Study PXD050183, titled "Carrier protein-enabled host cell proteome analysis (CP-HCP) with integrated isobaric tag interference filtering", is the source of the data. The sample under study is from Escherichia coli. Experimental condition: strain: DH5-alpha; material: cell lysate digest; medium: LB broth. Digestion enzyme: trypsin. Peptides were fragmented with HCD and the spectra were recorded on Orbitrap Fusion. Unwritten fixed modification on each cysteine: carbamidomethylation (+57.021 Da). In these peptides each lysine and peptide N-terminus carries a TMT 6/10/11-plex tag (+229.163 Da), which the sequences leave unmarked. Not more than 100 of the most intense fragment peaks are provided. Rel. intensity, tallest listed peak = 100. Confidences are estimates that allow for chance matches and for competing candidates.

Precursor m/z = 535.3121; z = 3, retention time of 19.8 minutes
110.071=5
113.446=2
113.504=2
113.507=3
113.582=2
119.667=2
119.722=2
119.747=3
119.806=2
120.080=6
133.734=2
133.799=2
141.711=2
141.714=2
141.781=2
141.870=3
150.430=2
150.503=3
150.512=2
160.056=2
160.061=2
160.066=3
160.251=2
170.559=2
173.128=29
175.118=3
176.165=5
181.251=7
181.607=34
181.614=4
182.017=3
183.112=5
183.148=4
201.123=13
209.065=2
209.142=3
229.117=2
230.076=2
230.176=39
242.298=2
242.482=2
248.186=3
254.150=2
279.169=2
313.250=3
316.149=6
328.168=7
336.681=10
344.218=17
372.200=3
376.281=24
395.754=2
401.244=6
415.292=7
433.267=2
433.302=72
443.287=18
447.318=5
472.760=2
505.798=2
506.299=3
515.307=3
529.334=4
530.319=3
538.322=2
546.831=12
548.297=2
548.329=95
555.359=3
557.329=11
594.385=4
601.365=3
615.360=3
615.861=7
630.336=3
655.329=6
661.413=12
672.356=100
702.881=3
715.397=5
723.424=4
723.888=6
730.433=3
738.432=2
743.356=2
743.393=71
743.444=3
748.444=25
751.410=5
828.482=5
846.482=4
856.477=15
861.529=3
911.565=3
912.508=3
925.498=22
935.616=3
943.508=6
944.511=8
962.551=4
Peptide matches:
  NVNDALSIDGK | confident, 99%
Modified residues: only the fixed ones
Theoretical neutral mass: 1602.8983 Da
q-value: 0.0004
Measured neutral mass: 1602.914 Da
Peptide ends: one end was not made by the enzyme
Ion assignments: 672.356 b4+, 548.329 y3+, 433.302 y2+, 743.393 b5+, 748.444 y5+, 376.281 y1+, 925.498 b7-H2O+, 443.287 b2+, 344.218 b1+, 856.477 b6+, 661.413 y4+, 557.329 b3+, 415.292 a2+, 655.329 b4-NH3+, 943.508 b7+, 828.482 a6+, 715.397 a5+, 529.334 a3+, 861.529 y6+, 530.319 y3-H2O+, 730.433 y5-H2O+